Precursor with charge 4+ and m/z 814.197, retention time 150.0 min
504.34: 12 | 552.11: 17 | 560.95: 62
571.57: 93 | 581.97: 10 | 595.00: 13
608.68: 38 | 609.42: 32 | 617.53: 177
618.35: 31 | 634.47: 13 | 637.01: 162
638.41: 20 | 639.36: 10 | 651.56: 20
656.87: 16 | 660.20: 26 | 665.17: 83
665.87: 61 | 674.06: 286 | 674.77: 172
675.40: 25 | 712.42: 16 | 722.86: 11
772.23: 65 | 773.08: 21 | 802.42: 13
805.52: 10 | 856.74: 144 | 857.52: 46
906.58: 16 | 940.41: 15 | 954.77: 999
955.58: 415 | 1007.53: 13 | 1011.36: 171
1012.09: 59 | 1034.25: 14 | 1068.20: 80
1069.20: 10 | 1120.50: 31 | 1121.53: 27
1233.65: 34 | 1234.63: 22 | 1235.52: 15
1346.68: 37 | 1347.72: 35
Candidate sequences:
- HIAQLAGNSDLILPVPAFNVINGGSHAGNK[+229.1629] - 0.90
Modifications: a TMT 6/10/11-plex tag on K30; Intensity explained: 66%; Bonds covered: 4 of 29; Source protein: Gamma-enolase (ENO2, P09104); Species: Homo sapiens; Order not fixed by the main ion series: H1-L11, P14-V15, P16-K30
Identified fragments: 560.95 (b11^2+); 571.57 (y15^3+); 617.53 (b12^2+); 637.01 (y17^3+); 674.06 (b13^2+); 674.77 (y18^3+); 856.74 (y15^2+); 954.77 (y17^2+); 1011.36 (y18^2+); 1120.50 (b11); 1121.53 (b11 iso1); 1233.65 (b12); 1234.63 (b12 iso1); 1346.68 (b13); 1347.72 (b13 iso1)

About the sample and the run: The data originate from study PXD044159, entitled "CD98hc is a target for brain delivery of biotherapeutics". The sample is from Homo sapiens. The proteins had been digested by trypsin. How were the spectra acquired? On Orbitrap Fusion, using CID. Fragments were measured at unit resolution, so match them within 0.5 m/z.